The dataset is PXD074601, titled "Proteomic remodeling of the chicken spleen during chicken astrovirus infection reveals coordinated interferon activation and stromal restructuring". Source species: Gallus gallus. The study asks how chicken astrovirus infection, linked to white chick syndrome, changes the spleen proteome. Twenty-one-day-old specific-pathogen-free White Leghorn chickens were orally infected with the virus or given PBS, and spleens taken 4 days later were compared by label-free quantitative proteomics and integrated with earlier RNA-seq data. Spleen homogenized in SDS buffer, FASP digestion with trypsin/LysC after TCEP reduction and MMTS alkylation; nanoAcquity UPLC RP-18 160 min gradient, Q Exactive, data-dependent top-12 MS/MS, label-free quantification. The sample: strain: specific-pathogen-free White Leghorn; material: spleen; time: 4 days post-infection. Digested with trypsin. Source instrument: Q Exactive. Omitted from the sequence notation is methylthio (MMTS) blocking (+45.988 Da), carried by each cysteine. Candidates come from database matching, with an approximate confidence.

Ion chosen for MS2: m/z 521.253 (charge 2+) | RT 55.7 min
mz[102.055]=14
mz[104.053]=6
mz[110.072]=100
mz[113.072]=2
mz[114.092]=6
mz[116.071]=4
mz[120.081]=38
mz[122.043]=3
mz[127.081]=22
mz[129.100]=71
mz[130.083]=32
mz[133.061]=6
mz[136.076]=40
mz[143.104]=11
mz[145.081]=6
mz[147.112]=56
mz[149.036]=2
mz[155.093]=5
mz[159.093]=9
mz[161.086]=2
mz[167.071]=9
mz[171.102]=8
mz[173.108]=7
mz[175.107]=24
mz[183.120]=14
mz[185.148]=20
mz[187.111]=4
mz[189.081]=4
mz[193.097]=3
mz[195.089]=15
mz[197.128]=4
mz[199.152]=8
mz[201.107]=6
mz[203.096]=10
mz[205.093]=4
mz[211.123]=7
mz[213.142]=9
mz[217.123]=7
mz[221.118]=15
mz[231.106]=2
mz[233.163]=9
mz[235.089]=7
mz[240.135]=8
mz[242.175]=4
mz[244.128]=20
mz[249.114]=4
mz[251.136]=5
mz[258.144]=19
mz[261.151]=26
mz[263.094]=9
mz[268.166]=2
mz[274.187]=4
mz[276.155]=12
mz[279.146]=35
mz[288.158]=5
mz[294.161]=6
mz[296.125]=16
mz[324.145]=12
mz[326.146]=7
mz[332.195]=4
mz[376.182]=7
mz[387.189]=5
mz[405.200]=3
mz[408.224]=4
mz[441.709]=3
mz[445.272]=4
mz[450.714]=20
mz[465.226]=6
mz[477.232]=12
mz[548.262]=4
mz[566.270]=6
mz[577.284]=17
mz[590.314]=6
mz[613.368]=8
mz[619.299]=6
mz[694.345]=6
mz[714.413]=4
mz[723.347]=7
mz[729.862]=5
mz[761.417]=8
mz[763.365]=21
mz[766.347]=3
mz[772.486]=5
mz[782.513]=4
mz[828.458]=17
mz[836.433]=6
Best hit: [+42.0106]-VHWTAEEK, 99%
Matched intensity: 34% | Bond coverage: 7 of 7 | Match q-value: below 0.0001 | Neutral mass: 1040.491 Da
Annotated peaks: y1 at 147.112 | y2 at 276.155 | y3 at 405.200 | y5 at 577.284 | y6 at 763.365 | y7^2+ at 450.714 | b2 at 279.146 | b3 at 465.226 | b4 at 566.270 | b6 at 766.347 | y2-H2O at 258.144 | y3-H2O at 387.189 | y7-H2O^2+ at 441.709 | b4-H2O at 548.262 | b5-H2O at 619.299 | a1 at 114.092 | immonium E at 102.055 | immonium H at 110.072 | immonium W at 159.093